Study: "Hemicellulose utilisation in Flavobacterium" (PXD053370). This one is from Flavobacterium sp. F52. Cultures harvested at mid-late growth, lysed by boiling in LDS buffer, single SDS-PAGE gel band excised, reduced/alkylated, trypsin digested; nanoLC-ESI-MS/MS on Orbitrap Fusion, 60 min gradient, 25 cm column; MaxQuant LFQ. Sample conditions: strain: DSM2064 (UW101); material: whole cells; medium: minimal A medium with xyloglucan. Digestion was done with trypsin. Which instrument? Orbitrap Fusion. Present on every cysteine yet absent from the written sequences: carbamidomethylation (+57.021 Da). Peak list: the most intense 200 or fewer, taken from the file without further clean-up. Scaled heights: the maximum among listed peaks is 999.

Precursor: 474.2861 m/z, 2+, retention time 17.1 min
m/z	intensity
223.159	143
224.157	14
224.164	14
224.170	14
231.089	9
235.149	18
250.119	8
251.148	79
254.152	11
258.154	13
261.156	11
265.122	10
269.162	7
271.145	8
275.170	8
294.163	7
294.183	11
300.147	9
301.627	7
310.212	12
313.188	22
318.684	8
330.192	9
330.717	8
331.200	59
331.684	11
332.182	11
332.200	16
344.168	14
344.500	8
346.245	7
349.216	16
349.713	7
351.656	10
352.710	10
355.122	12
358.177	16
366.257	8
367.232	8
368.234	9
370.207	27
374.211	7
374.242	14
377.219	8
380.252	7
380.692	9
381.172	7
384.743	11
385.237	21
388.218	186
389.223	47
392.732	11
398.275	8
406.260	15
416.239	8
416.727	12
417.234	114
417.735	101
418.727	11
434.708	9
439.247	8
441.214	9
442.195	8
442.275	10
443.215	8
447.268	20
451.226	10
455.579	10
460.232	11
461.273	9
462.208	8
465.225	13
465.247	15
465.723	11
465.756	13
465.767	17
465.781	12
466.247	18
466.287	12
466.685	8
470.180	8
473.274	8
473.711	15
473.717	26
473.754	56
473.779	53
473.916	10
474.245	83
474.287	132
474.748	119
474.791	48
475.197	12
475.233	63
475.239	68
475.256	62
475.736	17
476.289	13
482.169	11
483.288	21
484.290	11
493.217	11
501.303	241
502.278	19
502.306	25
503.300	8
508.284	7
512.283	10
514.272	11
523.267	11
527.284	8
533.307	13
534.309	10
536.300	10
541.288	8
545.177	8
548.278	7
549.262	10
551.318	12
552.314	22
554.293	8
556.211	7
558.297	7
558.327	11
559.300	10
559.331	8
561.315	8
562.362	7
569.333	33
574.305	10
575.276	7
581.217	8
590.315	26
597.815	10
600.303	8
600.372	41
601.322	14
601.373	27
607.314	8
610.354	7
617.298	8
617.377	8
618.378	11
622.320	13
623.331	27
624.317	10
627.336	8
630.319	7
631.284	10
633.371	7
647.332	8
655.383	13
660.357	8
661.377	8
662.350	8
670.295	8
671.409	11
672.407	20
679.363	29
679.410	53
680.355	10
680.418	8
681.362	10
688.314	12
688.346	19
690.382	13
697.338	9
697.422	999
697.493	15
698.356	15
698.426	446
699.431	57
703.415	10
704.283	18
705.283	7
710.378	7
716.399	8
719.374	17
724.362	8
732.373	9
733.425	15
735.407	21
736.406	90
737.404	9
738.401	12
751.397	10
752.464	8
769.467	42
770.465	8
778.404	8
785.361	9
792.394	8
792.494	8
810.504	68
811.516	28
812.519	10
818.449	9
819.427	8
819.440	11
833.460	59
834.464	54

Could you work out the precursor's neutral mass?
Using (m/z − 1.00728) × 2, the mass is 946.558 Da.

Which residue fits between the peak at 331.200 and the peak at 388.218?
The spacing of 57.018 matches glycine (G), whose residue mass is 57.021.

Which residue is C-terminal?
Lysine, written K.

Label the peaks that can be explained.
m/z 331.20: y3+
m/z 388.22: y4+
m/z 501.30: y5+
m/z 600.37: y6+
m/z 697.42: y7+
m/z 349.22: y7++
m/z 810.50: y8+
m/z 251.15: b2+
m/z 447.27: b4+
m/z 617.38: b6+
m/z 313.19: y3-H2O+
m/z 370.21: y4-H2O+
m/z 483.29: y5-H2O+
m/z 679.41: y7-H2O+
m/z 792.49: y8-H2O+
m/z 330.19: b3-H2O+
m/z 223.16: a2+
m/z 465.77: prec-NH3++
m/z 474.29: prec++
m/z 310.21: internal IPV
m/z 367.23: internal PVIG
m/z 551.32: internal PVIGPS
m/z 224.16: a2+ isotope
m/z 332.20: y3+ isotope
m/z 389.22: y4+ isotope
m/z 474.79: prec++ isotope
m/z 484.29: y5-H2O+ isotope
m/z 502.31: y5+ isotope
m/z 601.37: y6+ isotope
m/z 680.42: y7-H2O+ isotope
m/z 698.43: y7+ isotope
m/z 699.43: y7+ 2nd isotope

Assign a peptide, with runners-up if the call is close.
{"HIPVIGPSK": 0.99}